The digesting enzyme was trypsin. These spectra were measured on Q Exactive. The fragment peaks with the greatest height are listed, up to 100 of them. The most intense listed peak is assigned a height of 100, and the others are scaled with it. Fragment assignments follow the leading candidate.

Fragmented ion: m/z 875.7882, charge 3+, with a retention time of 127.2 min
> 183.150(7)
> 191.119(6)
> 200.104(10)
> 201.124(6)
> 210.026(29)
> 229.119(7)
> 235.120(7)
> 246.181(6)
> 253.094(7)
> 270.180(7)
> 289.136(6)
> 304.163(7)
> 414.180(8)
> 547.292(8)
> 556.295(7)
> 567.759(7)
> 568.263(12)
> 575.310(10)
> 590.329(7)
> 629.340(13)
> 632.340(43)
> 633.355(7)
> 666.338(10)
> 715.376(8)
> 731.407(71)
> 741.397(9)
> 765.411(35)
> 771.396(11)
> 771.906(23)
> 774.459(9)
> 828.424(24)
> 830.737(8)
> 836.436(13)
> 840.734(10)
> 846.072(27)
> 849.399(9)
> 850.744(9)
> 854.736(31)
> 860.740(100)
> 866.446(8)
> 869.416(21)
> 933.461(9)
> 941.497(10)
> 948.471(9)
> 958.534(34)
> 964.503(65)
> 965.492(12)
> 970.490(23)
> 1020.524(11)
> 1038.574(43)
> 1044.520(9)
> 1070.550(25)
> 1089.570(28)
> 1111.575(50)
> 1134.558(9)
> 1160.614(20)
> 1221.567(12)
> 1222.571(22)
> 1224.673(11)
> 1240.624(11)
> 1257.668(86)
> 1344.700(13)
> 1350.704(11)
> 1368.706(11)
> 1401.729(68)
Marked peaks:
* 304.16 = y2
* 575.31 = y5
* 632.34 = y6
* 731.41 = y7
* 958.53 = y9
* 1089.57 = y10
* 1160.61 = y11
* 1257.67 = y12
* 629.34 = y12^2+
* 1344.70 = y13
* 1401.73 = y14
* 235.12 = b2
* 666.34 = b6
* 765.41 = b7
* 836.44 = b8
* 964.50 = b9
* 1111.58 = b10
* 556.30 = b10^2+
* 1224.67 = b11
* 1368.71 = b13
* 941.50 = y9-17
* 547.29 = b10-18^2+
* 1350.70 = b13-18
* 200.10 = int(AQ)
* 270.18 = int(IVG)
* 414.18 = int(PAMN)
Sequence: HPGNLFVAQFIGSPAMNIVGGTIER (0.99)
Elemental formula: C118H185N33O33S
Matched intensity: 52%
Neutral mass: 2624.343 Da
Order taken from the database: H1-P2, G3-F6, N17-I18, G21-I23, E24-R25